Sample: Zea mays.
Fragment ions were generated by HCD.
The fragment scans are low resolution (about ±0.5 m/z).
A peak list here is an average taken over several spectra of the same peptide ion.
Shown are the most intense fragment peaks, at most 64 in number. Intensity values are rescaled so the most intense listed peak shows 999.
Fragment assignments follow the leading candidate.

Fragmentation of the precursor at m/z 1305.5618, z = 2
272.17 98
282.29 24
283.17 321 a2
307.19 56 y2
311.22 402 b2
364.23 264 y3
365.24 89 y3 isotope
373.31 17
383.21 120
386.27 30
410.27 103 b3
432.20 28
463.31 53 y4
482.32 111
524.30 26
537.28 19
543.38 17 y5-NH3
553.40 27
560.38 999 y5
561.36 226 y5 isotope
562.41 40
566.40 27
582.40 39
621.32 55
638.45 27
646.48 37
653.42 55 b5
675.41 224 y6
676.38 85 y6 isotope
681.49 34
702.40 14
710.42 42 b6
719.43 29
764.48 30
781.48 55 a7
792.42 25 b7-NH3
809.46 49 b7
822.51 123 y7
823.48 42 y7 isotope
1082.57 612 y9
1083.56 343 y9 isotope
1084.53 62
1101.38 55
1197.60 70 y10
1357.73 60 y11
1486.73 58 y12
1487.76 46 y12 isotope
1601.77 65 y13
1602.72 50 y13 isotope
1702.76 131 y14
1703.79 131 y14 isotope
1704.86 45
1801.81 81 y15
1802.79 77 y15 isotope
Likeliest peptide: YFVQN[Deamidated]GVVTDEC[Carbamidomethyl]DPYFDPVGC[Carbamidomethyl]K
How sure: high
Alternatives: YFVQ[Deamidated]NGVVTDEC[Carbamidomethyl]DPYFDPVGC[Carbamidomethyl]K - very low
The peaks do not settle the modification site.
Chemical formula: C116H164N26O39S2
Explained intensity: 83%
Bond coverage: 17 of 21